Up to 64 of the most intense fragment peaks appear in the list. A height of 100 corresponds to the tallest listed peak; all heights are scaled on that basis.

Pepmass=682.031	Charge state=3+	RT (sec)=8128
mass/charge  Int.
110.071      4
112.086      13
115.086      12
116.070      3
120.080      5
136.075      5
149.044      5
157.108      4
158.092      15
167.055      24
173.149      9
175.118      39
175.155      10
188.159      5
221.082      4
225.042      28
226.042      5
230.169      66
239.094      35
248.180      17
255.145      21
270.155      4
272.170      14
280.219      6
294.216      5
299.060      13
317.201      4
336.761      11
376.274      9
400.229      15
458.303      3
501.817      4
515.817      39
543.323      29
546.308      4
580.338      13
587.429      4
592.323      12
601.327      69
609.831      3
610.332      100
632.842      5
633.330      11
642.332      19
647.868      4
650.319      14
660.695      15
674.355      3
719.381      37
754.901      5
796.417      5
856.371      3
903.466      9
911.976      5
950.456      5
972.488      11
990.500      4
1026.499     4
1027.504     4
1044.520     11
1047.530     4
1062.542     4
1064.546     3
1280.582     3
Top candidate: (tmt)-K(tmt)ISQDEYDAM(ox)ITR
Estimated confidence: 99%
Calculated mass: 2043.0712 Da; Explained intensity: 34%; Bond coverage: 7 of 12; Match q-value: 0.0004; Protein: Uncharacterized protein (CHLRE_10g450450v5, A0A2K3DB52); Residues: 435-447; Order not shown by the fragments: I2-Q4, Y7-D8, M10-T12
What each peak is:
- imm. R-NH3, 112.086
- imm. Y, 136.075
- y1-H2O, 157.108
- y1-NH3, 158.092
- y1, 175.118
- intact tag, 230.169
- b1(2+), 294.216
- b4(2+), 458.303
- b5(2+), 515.817
- y5-CH4SO, 543.323
- b6(2+), 580.338
- b1, 587.429
- precursor-CH4SO(3+), 660.695
- b8(2+), 719.381
- b9(2+), 754.901
- y8-CH4SO, 950.456

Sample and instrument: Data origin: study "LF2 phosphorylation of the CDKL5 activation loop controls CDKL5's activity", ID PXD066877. Sample source (organism): Chlamydomonas reinhardtii. Conditions of this sample: method: TMT 6-plex, Q Exactive Plus. Digestion of the proteins employed trypsin. Fragmentation type: HCD.